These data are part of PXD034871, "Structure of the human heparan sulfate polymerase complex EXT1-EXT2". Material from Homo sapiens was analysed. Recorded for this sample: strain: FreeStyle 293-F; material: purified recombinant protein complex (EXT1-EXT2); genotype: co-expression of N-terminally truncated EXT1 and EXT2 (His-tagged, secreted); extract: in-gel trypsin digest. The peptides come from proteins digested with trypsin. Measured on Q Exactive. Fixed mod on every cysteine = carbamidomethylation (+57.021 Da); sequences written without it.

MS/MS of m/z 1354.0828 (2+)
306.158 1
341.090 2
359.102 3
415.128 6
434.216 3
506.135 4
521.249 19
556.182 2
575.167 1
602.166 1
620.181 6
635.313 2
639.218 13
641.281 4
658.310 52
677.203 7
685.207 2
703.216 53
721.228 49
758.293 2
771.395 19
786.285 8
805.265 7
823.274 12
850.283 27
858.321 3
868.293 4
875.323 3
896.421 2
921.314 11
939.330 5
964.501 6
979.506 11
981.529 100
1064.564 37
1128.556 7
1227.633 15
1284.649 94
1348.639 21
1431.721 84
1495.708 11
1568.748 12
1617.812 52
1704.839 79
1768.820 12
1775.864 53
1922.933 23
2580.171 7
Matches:
  [Gln->pyro-Glu]-QSCM[Oxidation]NTFASWFGYM[Oxidation]PLIHSQMR (99%)
Formula: C119H171N31O34S4
Monoisotopic mass: 2706.1488 Da
Bond coverage: 15 of 21
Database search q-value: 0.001
Protein match: Exostosin-1 (EXT1, Q16394)
Location: 702-723
Measured neutral mass: 2706.151 Da
Peak identities: {"306.158": "y2", "341.090": "b3-H2O", "359.102": "b3", "434.216": "y3", "506.135": "b4", "521.249": "y4", "556.182": "b5-CH4SO", "602.166": "b5-H2O", "620.181": "b5", "641.281": "y5-NH3", "658.310": "y5", "703.216": "b6-H2O", "721.228": "b6", "771.395": "y6", "850.283": "b7-H2O", "868.293": "b7", "921.314": "b8-H2O", "939.330": "b8", "964.501": "y8-NH3", "981.529": "y8", "1064.564": "y9-CH4SO", "1128.556": "y9", "1227.633": "y10-CH4SO", "1284.649": "y11-CH4SO", "1348.639": "y11", "1431.721": "y12-CH4SO", "1495.708": "y12", "1768.820": "y14", "1775.864": "y15-CH4SO", "1922.933": "y16-CH4SO"}